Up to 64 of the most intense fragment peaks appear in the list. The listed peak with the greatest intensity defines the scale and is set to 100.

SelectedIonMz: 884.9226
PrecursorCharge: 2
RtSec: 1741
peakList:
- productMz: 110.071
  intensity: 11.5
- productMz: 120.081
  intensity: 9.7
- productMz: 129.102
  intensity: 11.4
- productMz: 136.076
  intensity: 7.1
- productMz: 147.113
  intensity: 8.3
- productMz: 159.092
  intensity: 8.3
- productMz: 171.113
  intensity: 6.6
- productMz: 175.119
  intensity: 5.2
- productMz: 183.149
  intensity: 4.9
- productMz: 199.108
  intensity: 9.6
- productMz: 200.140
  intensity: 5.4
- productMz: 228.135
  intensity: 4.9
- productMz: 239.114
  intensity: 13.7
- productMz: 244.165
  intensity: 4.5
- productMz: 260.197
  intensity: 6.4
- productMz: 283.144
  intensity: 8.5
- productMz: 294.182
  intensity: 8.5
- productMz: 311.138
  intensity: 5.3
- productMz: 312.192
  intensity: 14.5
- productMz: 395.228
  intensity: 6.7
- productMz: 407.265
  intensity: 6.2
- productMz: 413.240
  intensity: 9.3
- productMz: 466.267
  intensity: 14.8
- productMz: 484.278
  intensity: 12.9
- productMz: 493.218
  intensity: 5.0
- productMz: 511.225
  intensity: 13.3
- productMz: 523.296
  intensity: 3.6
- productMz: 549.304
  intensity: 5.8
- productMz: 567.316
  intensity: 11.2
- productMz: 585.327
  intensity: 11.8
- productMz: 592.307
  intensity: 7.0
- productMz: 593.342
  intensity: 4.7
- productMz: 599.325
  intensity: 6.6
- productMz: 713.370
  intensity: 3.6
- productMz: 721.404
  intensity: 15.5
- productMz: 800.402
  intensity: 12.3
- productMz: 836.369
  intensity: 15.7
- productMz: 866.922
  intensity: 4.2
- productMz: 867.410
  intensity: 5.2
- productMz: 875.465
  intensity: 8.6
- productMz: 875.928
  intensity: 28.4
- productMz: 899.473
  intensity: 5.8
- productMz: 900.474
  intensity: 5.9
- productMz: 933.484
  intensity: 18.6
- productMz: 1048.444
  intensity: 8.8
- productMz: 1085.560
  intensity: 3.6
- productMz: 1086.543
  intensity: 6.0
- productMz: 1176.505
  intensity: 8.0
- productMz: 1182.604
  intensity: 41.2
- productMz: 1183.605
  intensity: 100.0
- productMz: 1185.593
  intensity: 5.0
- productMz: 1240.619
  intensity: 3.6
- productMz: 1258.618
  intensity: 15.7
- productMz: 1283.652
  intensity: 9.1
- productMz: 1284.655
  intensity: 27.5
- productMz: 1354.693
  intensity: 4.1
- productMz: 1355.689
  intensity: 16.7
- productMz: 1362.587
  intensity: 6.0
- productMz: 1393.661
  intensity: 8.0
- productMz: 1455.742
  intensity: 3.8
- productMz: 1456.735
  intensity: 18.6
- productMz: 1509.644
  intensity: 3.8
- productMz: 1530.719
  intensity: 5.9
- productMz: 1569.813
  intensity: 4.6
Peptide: HTGTNPNNPN(+0.98)GAWFLK
Estimated probability: 99%
Calculated monoisotopic mass: 1767.8329 Da
Precursor error: -1.3 ppm
Intensity explained: 27%
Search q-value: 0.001
What each peak is: 110.071 imm(H) | 120.081 imm(F) | 129.102 y1-18 | 147.113 y1 | 159.092 imm(W) | 239.114 b2 | 260.197 y2 | 407.265 y3 | 493.218 b5-18 | 511.225 b5 | 593.342 y4 | 721.404 y6 | 836.369 b8 | 933.484 y8 | 1048.444 b10 | 1176.505 b12 | 1258.618 y11 | 1362.587 b13 | 1509.644 b14

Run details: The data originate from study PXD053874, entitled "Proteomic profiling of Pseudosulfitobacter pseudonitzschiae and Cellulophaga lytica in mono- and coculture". Organisms in this study: Cellulophaga lytica and Pseudosulfitobacter pseudonitzschiae. Sample details: material: cells from agar colonies; medium: RMAR agar (1.2% agar). Proteins were subjected to digestion with trypsin. The measurements used Orbitrap Exploris 480 as the mass spectrometer and HCD for fragmentation.